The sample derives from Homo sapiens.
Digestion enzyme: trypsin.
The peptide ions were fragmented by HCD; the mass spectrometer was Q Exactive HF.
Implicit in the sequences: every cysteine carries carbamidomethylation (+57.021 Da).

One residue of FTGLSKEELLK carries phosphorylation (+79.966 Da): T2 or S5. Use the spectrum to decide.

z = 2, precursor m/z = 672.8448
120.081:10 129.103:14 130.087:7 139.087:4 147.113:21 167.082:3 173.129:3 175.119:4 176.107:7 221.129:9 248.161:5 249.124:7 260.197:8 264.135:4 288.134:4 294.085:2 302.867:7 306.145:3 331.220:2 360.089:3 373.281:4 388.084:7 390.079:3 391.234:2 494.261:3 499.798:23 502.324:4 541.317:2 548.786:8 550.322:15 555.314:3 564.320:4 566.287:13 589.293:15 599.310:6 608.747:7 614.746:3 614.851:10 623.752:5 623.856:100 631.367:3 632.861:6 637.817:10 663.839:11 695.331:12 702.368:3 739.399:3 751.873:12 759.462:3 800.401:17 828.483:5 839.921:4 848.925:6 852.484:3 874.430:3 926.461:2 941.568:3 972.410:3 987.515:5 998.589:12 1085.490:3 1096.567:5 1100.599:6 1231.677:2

Answer: S5 (FTGLS[Phospho]KEELLK). Ion evidence (b2 at 249.124, y9 2+ at 548.786 and y9 at 1096.567) fits S5, not T2.

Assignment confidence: confident, 99%
Fragment ions:
147.11: y1 +K
260.20: y2 +L
373.28: y3 +L
502.32: y4 +E
631.37: y5 +E
759.46: y6 +K
926.46: y7 +S[Phospho]
1096.57: y9 +GL
548.79: y9 2+
599.31: y10 2+ +T
249.12: b2 +FT
306.15: b3 +G
972.41: b8
1085.49: b9 +L
129.10: y1-H2O
130.09: y1-NH3
828.48: y7-H3PO4
941.57: y8-H3PO4
998.59: y9-H3PO4
499.80: y9-H3PO4 2+
550.32: y10-H3PO4 2+
288.13: b3-H2O
874.43: b8-H3PO4
987.52: b9-H3PO4
494.26: b9-H3PO4 2+
1100.60: b10-H3PO4
221.13: a2
623.86: p-H3PO4 2+
663.84: p-H2O 2+
120.08: imm(F)